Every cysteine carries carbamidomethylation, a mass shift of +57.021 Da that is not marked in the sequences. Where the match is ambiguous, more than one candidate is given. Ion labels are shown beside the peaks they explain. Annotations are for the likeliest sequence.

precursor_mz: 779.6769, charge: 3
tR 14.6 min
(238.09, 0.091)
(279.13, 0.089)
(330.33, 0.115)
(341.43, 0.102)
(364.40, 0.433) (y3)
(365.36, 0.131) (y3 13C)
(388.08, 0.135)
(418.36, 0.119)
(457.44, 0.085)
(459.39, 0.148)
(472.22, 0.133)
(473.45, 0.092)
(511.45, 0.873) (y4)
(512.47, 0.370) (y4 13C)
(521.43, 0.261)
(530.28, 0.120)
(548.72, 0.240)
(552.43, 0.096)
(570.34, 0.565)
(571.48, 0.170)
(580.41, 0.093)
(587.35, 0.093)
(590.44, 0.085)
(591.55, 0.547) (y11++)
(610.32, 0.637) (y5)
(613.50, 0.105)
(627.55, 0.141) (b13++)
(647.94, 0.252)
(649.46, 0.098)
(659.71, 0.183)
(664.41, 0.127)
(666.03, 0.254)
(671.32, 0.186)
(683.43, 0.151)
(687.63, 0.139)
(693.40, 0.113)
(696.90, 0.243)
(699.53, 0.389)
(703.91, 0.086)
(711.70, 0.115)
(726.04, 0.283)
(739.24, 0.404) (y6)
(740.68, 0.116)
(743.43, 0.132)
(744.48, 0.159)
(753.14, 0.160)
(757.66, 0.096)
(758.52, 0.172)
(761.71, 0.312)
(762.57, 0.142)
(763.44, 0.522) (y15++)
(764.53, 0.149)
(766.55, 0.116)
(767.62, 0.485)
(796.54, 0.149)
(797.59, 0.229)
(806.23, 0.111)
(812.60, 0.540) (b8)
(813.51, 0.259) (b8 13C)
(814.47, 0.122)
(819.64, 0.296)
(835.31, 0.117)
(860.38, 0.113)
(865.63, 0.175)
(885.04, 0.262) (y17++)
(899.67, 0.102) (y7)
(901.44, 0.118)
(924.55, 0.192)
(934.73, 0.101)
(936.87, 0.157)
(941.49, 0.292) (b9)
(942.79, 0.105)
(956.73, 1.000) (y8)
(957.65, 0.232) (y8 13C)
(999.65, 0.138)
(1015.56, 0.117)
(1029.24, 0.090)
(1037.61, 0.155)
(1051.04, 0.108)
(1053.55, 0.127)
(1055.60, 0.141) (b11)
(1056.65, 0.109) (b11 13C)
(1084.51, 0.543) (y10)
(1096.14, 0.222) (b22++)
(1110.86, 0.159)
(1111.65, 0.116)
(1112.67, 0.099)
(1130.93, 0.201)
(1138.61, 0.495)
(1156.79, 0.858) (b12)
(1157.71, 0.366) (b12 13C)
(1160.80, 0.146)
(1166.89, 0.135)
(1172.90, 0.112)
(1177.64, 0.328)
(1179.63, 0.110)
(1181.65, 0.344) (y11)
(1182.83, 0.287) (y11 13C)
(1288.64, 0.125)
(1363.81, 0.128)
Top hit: YGGPPPGWEGGTPGAGCEVFCGK - confident
Modifications: only the fixed ones
Monoisotopic mass: 2335.9990 Da
Error: +4.2 ppm
Intensity explained: 44%
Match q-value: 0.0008
Observed mass: 2336.009 Da
Stretches of unproven order: Y1-P6, G7-W8, G14-A15, C21-G22

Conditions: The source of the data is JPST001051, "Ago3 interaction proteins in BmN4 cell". The specimen is from Bombyx mori. Sample details: strain: BmN4; material: cell lysate; extract: anti-Ago3 immunoprecipitate. The protein sample was treated with trypsin for digestion. The instrument in this experiment was LTQ Orbitrap Velos; ions were fragmented by CID. MS2 resolution: low (0.5 m/z tolerance).